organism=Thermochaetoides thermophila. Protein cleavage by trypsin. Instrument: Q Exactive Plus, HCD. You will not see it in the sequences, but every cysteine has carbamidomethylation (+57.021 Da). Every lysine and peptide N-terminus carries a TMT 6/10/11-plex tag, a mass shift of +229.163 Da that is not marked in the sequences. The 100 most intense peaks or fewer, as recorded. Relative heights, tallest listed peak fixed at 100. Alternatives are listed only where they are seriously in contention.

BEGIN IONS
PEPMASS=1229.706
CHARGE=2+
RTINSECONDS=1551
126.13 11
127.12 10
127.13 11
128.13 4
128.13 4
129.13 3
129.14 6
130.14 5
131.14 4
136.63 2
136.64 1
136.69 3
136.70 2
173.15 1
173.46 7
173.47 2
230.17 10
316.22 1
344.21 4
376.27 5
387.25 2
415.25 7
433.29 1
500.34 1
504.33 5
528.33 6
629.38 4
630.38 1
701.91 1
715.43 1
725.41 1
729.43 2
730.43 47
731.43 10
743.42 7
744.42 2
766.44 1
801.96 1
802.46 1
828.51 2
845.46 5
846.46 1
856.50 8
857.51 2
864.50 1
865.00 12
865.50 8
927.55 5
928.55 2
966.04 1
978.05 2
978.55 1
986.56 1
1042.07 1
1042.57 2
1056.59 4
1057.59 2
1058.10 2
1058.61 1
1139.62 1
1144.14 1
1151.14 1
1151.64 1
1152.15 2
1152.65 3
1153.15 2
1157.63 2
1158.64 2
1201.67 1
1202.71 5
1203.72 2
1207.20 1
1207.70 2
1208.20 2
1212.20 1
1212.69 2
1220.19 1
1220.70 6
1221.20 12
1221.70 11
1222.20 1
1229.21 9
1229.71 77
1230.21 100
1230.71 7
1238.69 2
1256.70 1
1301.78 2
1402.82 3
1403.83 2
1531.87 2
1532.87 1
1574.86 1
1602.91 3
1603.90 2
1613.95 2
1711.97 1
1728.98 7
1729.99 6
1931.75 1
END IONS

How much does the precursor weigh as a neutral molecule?
The m/z less the proton mass (1.00728), all multiplied by 2, is 2457.397 Da.

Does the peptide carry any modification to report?
None to report.

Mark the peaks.
376.27: y1 +K
504.33: y2 +Q
730.43: y4 +PE
845.46: y5 +D
1202.71: y6 +K
1301.78: y7 +V
1402.82: y8 +T
701.91: y8++
1531.87: y9 +E
766.44: y9++
1602.91: y10 +A
801.96: y10++
966.04: y13++ +TNL
344.21: b1 +N
415.25: b2 +A
528.33: b3 +L
629.38: b4 +T
743.42: b5 +N
856.50: b6 +L
927.55: b7 +A
1056.59: b8 +E
1157.63: b9 +T
1256.70: b10 +V
1613.95: b11 +K
1728.98: b12 +D
865.00: b12++
978.05: b14++ +PE
1042.07: b15++ +Q
725.41: b5-H2O
1139.62: b9-H2O
1238.69: b10-H2O
1711.97: b12-NH3
316.22: a1
387.25: a2
500.34: a3
715.43: a5
828.51: a6
1220.70: prec-H2O++
1221.20: prec-NH3++
1229.71: prec++
230.17: cleaved tag
126.13: reporter
127.12: reporter
127.13: reporter
128.13: reporter
128.13: reporter
129.13: reporter
129.14: reporter
130.14: reporter
131.14: reporter
630.38: b4 13C
731.43: y4 13C
744.42: b5 13C
802.46: y10++ 13C
846.46: y5 13C
857.51: b6 13C
865.50: b12++ 13C
928.55: b7 13C
978.55: b14++ 13C
1042.57: b15++ 13C
1057.59: b8 13C
1058.61: b8 13C2
1158.64: b9 13C
1203.72: y6 13C
1221.70: prec-NH3++ 13C
1222.20: prec-NH3++ 13C2
1230.21: prec++ 13C
1230.71: prec++ 13C2
1403.83: y8 13C
1532.87: y9 13C
1729.99: b12 13C

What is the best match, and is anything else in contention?
NALTNLAETVKDPEQK
Conf.: 99%

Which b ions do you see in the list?
b1, b2, b3, b4, b5, b6, b7, b8, b9, b10, b11, b12, b14 and b15.

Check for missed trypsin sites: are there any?
Cleavage did not occur after K11; the total is 1.

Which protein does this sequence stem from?
UTP--glucose-1-phosphate uridylyltransferase (CTHT_0053750, G0SBJ0, Chaetomium thermophilum), residues 131 to 146.